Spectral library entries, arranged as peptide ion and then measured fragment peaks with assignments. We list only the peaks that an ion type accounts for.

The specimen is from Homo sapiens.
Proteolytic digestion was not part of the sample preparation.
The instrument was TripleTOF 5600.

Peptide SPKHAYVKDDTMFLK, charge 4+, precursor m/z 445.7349
110.071 -- 19 = immonium H,
120.082 -- 70 = immonium F,
130.087 -- 38 = y1-NH3,
136.075 -- 24 = immonium Y,
147.112 -- 46 = y1,
260.197 -- 52 = y2,
313.187 -- 18 = b3,
407.271 -- 80 = y3,
432.232 -- 50 = b4-H2O,
450.249 -- 28 = b4,
521.281 -- 27 = b5,
538.301 -- 21 = y4,
639.363 -- 31 = y5,
684.329 -- 19 = b6,
760.859 -- 17 = b13++,
783.431 -- 24 = b7,
869.404 -- 18 = y7,
997.508 -- 22 = y8,
1096.578 -- 24 = y9,
1141.553 -- 33 = b10,
1242.641 -- 35 = b11,
1259.649 -- 18 = y10,
1330.688 -- 41 = y11,
1373.602 -- 39 = b12,
1520.748 -- 34 = b13,
1692.865 -- 33 = y14,
1779.922 -- 999 = precursor
P(correct): 99%